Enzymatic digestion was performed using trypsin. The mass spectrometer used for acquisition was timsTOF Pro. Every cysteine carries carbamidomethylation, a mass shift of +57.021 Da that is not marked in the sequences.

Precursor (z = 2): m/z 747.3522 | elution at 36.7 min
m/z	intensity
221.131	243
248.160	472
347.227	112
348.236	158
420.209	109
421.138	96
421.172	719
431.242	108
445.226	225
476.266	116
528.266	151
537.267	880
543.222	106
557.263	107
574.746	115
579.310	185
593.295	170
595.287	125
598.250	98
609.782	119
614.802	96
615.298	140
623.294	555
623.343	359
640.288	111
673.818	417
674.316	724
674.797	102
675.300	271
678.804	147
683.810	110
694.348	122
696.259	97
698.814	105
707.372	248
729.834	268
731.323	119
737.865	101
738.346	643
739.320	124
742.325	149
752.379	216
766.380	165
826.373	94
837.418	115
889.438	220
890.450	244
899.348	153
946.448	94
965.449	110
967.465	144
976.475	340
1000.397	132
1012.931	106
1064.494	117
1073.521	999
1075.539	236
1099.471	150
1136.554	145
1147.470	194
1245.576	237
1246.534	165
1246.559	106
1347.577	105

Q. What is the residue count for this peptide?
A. 13 residues long.

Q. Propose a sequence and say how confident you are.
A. FTGDPSHEFEVTK, confident

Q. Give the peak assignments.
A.
a2 221.131
y2 248.160
y3 347.227
b4 421.172
y7 2+ 445.226
y4 476.266
y9-H2O 2+ 528.266
y9 2+ 537.267
int(HEFE) 543.222
y11 2+ 623.294
y5 623.343
y12 2+ 673.818
p-H2O 2+ 738.346
b7 742.325
y6 752.379
y7 889.438
y8 976.475
b9-H2O 1000.397
y9 1073.521
b10 1147.470
y11 1245.576
b11 1246.534
b12 1347.577